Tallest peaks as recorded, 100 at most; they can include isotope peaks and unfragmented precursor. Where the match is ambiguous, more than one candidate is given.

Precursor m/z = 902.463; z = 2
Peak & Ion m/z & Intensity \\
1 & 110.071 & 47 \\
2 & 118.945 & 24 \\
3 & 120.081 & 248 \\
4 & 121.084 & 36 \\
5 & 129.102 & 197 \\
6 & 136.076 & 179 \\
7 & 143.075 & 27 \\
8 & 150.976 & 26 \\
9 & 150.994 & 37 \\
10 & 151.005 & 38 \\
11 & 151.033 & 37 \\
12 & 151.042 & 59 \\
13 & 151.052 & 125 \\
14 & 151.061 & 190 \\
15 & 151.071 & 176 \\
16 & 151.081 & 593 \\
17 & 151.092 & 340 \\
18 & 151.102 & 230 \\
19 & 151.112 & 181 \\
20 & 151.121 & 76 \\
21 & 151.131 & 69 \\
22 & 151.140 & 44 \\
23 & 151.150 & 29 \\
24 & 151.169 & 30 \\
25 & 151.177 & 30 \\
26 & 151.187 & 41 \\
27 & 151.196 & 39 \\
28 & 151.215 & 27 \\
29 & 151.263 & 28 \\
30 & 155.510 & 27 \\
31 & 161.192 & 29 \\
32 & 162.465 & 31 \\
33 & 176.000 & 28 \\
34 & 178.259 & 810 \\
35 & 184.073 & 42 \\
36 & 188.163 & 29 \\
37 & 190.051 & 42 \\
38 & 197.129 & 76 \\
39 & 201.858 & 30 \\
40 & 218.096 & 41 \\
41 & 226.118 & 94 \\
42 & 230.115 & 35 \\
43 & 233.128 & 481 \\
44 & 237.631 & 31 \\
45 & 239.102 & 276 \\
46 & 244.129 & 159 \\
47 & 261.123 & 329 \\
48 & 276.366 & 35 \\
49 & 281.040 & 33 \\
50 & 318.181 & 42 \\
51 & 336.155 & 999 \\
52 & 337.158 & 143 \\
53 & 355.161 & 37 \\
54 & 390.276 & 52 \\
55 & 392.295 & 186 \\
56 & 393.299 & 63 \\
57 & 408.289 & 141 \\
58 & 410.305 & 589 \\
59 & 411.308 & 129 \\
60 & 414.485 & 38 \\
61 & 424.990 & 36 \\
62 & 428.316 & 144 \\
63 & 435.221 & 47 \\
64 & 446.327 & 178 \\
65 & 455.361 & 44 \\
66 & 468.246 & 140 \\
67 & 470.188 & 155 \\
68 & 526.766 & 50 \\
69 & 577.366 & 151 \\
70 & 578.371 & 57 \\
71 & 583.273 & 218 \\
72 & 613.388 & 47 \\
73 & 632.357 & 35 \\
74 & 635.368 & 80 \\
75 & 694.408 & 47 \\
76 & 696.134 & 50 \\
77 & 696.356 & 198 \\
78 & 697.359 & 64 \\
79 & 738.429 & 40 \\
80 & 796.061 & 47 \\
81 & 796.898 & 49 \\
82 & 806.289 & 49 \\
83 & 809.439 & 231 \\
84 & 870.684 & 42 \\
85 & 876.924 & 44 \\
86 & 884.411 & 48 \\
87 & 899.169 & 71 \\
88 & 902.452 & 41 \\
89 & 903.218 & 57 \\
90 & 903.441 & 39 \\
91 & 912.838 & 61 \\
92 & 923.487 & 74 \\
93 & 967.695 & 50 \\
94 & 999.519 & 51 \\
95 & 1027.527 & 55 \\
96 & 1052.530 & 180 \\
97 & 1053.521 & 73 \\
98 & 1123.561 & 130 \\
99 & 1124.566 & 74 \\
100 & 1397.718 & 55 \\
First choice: DPQEILLNEAFVVPYG
Estimated probability: 0.99
Next best: none
Modified residues: none
Elemental formula: C84H126N18O26
Intensity explained: 30%
Bond coverage: 10 of 15
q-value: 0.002
Protein: Cholinesterase (BCHE, P06276)
Measured neutral mass: 1802.911 Da
Fragment assignments:
y2: 239.102
y3: 336.155
y4: 435.221
b4: 470.188
b5: 583.273
b6: 696.356
b7: 809.439
b8: 923.487
b9: 1052.530
b10: 1123.561
internal-AFV: 318.181
internal-PQE: 355.161
internal-PQEI: 468.246
internal-PQEILL: 694.408
immonium F: 120.081
immonium Y: 136.076
immonium F iso1: 121.084
y3 iso1: 337.158
b6 iso1: 697.359
b10 iso1: 1124.566

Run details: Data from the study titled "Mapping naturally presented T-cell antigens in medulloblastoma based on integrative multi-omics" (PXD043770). Sample organism: Homo sapiens. Protease: none. Fragment spectra were generated by HCD and measured on Orbitrap Fusion Lumos.